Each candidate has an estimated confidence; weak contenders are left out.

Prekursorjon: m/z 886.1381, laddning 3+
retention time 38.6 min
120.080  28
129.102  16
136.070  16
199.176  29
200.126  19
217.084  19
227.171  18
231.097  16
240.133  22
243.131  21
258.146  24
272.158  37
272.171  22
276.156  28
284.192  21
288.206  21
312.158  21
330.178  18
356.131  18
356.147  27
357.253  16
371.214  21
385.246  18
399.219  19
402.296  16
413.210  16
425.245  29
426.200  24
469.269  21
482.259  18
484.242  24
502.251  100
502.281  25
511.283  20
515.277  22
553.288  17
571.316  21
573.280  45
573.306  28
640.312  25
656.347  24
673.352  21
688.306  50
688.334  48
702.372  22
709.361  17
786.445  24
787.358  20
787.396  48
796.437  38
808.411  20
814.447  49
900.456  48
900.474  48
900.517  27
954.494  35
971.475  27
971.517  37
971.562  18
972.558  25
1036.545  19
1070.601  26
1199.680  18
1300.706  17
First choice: TGLIDASGVASLLGTTEVAIVDAPEEK (prob. 90%)
Mods: none | Elemental formula: C115H194N28O43 | Calculated mass: 2655.3855 Da | Explained intensity: 36% | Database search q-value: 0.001
Peak labels:
m/z 129.10: y1-H2O
m/z 258.15: y2-H2O
m/z 272.16: b3
m/z 276.16: y2
m/z 356.15: int. PEE
m/z 357.25: a4
m/z 385.25: b4
m/z 482.26: b5-H2O
m/z 484.24: y4-H2O
m/z 502.25: y4
m/z 553.29: b6-H2O
m/z 571.32: b6
m/z 573.28: y5
m/z 688.31: y6
m/z 787.40: y7
m/z 900.47: y8
m/z 954.49: b11-H2O
m/z 971.52: y9

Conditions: Digestion of the proteins employed trypsin.